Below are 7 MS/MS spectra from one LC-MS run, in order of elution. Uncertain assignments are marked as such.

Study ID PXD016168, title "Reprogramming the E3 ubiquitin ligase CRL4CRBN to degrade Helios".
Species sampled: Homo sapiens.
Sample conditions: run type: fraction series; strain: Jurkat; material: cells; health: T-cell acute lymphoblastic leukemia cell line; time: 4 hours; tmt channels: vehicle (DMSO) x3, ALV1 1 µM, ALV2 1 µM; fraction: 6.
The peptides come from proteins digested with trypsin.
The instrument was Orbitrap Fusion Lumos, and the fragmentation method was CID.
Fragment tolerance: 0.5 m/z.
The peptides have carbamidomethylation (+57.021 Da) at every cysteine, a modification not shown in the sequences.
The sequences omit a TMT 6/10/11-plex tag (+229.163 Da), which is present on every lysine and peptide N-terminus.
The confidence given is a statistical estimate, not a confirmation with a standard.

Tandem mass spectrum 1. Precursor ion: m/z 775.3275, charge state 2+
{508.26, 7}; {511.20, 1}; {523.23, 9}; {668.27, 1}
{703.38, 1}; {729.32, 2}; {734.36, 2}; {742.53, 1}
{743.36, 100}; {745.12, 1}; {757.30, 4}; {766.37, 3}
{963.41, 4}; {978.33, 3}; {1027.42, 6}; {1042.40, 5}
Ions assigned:
y5	523.23
y9	1042.40
b2	508.26
b3	668.27
b6	1027.42
precursor-H2O++	766.37
Rank 1: YDCPM(ox)DSSSSR (90%)
Mods: oxidation on M5 | Bond coverage: 3 of 10 | Stretches of unproven order: Y1-D2, P4-D6, S7-R11

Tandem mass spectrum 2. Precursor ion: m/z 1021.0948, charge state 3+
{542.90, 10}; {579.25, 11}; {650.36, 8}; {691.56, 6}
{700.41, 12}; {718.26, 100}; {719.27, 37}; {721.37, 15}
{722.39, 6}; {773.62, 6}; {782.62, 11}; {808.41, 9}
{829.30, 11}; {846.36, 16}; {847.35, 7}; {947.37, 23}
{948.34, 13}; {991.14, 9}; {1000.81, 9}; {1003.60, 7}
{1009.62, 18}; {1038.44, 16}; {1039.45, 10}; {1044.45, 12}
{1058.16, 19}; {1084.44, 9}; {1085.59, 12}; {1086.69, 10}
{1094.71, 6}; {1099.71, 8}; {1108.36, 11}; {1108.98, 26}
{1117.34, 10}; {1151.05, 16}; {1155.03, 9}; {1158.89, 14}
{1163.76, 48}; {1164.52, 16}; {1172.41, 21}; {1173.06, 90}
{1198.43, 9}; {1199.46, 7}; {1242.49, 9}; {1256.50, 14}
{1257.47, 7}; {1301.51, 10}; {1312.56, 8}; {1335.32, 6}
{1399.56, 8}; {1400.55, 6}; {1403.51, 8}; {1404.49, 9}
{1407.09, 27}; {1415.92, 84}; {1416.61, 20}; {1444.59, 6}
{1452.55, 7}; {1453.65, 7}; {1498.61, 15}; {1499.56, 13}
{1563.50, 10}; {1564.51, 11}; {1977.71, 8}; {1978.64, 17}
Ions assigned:
y7	718.26
y8	846.36
y9	947.37
y10	1084.44
y10++	542.90
y11	1199.46
y12	1256.50
y13	1403.51
y14	1563.50
y14++	782.62
y23++	1242.49
y25++	1335.32
b3	579.25
b4	650.36
b5	721.37
b6	808.41
b8	1038.44
b9	1198.43
b10	1312.56
b11	1399.56
b12	1498.61
b16	1977.71
b17++	1058.16
b18++	1108.36
b19++	1172.41
b21++	1301.51
b24++	1415.92
y8-NH3	829.30
y18-H2O++	1003.60
b19-H2O++	1163.76
y7 iso1	719.27
b5 iso1	722.39
y8 iso1	847.35
y9 iso1	948.34
b8 iso1	1039.45
y12 iso1	1257.47
b11 iso1	1400.55
y13 iso1	1404.49
b12 iso1	1499.56
y14 iso1	1564.51
Rank 1: YGEAASTECNSVCFGDHTQPCGGDGR (99%)
Mods: only the fixed ones | Bond coverage: 19 of 25 | Stretches of unproven order: G2-E3, T7-E8, P20-C21, G22-D24, G25-R26

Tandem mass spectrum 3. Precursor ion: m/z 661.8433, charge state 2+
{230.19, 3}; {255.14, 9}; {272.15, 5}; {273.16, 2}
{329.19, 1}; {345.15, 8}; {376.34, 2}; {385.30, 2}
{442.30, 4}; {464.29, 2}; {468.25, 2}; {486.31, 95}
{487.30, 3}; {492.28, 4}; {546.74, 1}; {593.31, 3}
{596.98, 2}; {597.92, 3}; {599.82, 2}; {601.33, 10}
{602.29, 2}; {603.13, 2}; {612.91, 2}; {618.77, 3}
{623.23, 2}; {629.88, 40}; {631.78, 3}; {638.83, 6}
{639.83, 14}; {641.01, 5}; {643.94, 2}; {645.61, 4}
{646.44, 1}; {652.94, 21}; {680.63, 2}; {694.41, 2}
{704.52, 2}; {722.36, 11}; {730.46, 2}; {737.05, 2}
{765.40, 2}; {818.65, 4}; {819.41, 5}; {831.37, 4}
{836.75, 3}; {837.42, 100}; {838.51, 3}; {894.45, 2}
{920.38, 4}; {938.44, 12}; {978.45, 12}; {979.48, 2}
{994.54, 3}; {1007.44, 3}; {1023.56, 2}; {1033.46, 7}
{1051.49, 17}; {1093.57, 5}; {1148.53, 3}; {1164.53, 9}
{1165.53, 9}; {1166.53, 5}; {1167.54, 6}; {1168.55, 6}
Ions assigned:
y2	272.15
y4	486.31
y5	601.33
y6	730.46
y7	831.37
y8	978.45
b1	345.15
b2	492.28
b3	593.31
b4	722.36
b5	837.42
b6	938.44
b7	1051.49
b8	1148.53
y2-NH3	255.14
y4-H2O	468.25
b5-H2O	819.41
b6-H2O	920.38
b7-H2O	1033.46
a2	464.29
precursor-H2O++	652.94
y4 iso1	487.30
y5 iso1	602.29
b5 iso1	838.51
y8 iso1	979.48
Rank 1: DFTEDTIPR (99%)
Mods: only the fixed ones | Bond coverage: 8 of 8 | Stretches of unproven order: none

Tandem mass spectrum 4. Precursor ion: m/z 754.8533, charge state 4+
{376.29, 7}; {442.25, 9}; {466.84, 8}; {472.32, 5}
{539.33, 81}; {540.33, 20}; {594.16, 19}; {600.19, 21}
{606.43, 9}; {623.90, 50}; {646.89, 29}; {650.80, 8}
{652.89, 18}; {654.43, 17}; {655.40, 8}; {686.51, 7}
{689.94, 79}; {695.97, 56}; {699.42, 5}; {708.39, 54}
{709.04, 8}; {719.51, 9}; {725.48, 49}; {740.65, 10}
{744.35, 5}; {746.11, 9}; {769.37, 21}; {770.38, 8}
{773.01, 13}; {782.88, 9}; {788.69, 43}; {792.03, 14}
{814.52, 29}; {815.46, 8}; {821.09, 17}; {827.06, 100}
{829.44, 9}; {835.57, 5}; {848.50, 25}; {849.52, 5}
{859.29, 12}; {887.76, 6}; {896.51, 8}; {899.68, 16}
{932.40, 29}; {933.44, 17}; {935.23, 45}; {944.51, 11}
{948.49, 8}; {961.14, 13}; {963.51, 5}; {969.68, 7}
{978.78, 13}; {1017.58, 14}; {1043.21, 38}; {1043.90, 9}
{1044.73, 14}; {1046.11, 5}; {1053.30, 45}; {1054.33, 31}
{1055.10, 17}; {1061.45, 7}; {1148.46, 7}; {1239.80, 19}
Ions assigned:
y4	442.25
y5	539.33
y6	654.43
y7	769.37
y8	932.40
y8++	466.84
y9	1061.45
y10	1148.46
b13++	792.03
b15++	899.68
b15+++	600.19
b16++	935.23
b16+++	623.90
b17++	978.78
b17+++	652.89
b18++	1043.21
b18+++	695.97
b20+++	788.69
b21++	1239.80
b22+++	859.29
y13-H2O++	709.04
b17-H2O++	969.68
y5 iso1	540.33
y6 iso1	655.40
y7 iso1	770.38
y8 iso1	933.44
Rank 1: AHGGPNFM(ox)MHSGISQASEYDDPPGLR (50%); or AHGGPNFMM(ox)HSGISQASEYDDPPGLR (40%)

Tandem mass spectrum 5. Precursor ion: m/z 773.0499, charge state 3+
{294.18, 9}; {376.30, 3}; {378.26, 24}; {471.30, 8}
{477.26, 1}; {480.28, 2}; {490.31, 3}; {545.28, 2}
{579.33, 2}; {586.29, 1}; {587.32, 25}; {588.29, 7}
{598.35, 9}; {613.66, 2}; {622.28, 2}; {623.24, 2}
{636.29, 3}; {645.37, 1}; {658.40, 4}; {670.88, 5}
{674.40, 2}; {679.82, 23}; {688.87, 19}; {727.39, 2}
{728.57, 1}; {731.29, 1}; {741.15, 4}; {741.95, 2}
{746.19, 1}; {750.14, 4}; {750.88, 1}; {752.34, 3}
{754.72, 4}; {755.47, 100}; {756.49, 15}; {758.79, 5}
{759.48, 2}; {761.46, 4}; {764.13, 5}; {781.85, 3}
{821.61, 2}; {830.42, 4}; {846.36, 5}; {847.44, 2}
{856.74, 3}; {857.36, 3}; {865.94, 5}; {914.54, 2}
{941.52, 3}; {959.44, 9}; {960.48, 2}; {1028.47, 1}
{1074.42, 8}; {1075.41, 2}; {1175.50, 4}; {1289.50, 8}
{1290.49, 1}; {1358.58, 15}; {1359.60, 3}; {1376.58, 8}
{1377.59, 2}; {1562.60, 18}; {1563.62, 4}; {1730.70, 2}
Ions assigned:
y1	376.30
y2	490.31
y3	587.32
y3++	294.18
y4	658.40
y5	755.47
y5++	378.26
y6	941.52
y6++	471.30
b3	545.28
b4	674.40
b5	731.29
b6	846.36
b7	959.44
b8	1074.42
b9	1175.50
b10	1289.50
b11	1376.58
b11++	688.87
b12	1562.60
b12++	781.85
b13++	830.42
b14	1730.70
b14++	865.94
b15++	914.54
y10-H2O++	670.88
b9-H2O++	579.33
b10-H2O++	636.29
y10++ or b11-H2O++	679.82
y10 or b11-H2O	1358.58
y5 iso1	756.49
b6 iso1	847.44
b7 iso1	960.48
b8 iso1	1075.41
b10 iso1	1290.49
b11 iso1	1377.59
b12 iso1	1563.62
Rank 1: AEDEGDLDTNSWPAPNK (99%)
Mods: only the fixed ones | Bond coverage: 14 of 16 | Stretches of unproven order: A1-D3

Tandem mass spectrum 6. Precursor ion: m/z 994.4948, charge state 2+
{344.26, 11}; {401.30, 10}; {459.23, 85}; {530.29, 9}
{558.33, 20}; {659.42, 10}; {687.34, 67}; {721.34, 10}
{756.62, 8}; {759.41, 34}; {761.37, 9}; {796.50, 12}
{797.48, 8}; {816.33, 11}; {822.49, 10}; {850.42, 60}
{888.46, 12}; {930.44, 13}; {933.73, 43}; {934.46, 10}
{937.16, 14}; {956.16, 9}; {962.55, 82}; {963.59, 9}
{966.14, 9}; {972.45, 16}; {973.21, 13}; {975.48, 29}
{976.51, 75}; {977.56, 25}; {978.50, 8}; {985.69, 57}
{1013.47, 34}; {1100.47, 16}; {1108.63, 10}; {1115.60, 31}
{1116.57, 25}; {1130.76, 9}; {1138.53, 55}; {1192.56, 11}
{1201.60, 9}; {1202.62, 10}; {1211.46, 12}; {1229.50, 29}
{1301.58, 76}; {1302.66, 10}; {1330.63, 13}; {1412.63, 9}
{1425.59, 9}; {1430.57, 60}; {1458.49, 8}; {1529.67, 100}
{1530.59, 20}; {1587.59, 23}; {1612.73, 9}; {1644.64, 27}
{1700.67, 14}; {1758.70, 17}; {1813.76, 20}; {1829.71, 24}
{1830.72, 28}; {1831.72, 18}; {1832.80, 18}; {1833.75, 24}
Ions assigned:
y3	401.30
y6	759.41
y7	888.46
y8	975.48
y9	1138.53
y10	1301.58
y11	1430.57
y12	1529.67
y13	1644.64
b1	344.26
b2	459.23
b3	558.33
b4	687.34
b5	850.42
b6	1013.47
b7	1100.47
b8	1229.50
b9	1330.63
b10	1458.49
b11	1587.59
b12	1700.67
b13	1813.76
y11-H2O	1412.63
y12-H2O++	756.62
b8-H2O	1211.46
a4	659.42
y4 or a3	530.29
precursor-H2O++	985.69
y10 iso1	1302.66
y12 iso1	1530.59
Rank 1: NDVEYYSETQELLR (99%)
Mods: only the fixed ones | Bond coverage: 13 of 13 | Stretches of unproven order: none

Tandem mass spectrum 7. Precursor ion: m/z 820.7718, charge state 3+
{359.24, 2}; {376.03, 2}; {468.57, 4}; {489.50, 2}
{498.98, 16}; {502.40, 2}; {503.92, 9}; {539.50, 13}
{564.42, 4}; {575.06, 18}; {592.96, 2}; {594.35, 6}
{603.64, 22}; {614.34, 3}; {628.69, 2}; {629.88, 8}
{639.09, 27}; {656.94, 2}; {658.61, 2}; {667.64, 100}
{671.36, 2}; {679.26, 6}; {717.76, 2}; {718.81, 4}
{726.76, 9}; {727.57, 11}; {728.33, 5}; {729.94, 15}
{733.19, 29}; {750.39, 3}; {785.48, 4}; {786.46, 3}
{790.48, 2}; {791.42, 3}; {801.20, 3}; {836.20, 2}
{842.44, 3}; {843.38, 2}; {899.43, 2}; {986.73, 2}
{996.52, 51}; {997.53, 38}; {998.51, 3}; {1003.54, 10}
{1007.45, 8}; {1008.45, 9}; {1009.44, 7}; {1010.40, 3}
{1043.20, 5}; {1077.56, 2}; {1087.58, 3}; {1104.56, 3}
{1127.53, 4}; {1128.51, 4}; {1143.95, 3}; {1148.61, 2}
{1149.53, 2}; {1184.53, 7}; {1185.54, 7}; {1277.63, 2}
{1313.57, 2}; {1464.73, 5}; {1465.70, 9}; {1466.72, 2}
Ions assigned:
y3	359.24
y6	614.34
y7	671.36
y9	785.48
y10	842.44
y11	899.43
y12	996.52
y12++	498.98
y13	1127.53
y13++	564.42
y14	1184.53
y16++	656.94
y18++	727.57
b6	750.39
b10++	503.92
b11	1077.56
b11++	539.50
b12	1148.61
b12++	575.06
b13++	603.64
b14++	639.09
b15++	667.64
b16	1464.73
b16++	733.19
b14-H2O++	629.88
b24-H2O++ or b24-NH3++	1007.45
y10 iso1	843.38
y12 iso1	997.53
Rank 1: GLGPPVAGGAAAGAGMPGGGGGPSAALR (99%)
Mods: only the fixed ones | Bond coverage: 14 of 27 | Stretches of unproven order: G1-V6, A7-A10, P23-A25, A26-R28